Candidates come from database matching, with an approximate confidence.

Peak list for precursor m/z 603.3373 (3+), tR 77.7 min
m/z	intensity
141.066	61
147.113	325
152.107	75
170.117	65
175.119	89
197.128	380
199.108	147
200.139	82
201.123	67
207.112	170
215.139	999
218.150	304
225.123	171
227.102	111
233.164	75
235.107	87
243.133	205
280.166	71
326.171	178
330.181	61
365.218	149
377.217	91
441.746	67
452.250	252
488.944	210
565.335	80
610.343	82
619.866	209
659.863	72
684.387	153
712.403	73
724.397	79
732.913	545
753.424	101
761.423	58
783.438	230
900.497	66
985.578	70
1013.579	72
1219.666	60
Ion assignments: y1 (147.113); y2 (218.150); y3 (365.218); y4 (452.250); y5 (565.335); y6 (712.403); y10++ (619.866); y11++ (684.387); y12++ (732.913); y12+++ (488.944); y13++ (783.438); b2 (243.133); y2-H2O (200.139); y2-NH3 (201.123); y12-NH3++ (724.397); b2-H2O (225.123); b3-H2O (326.171); a2 (215.139); int TP (199.108); int SF-CO (207.112); int PE (227.102); int SF (235.107); int PELREK (753.424)
Likeliest peptide: ELTPELREKFISFAK, probability 0.99
Modified residues: none; Molecular formula: C84H134N20O24; Mass error: +1.2 ppm; Bonds covered: 10 of 14; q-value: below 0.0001; Protein match: Lipocalin 2 (LCN2, A0A9L0SLH9); Protein positions: 271-285; Protein's organism: Equus caballus

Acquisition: The sample is from Equus caballus. The proteins underwent trypsin digestion. Which fragmentation method? HCD.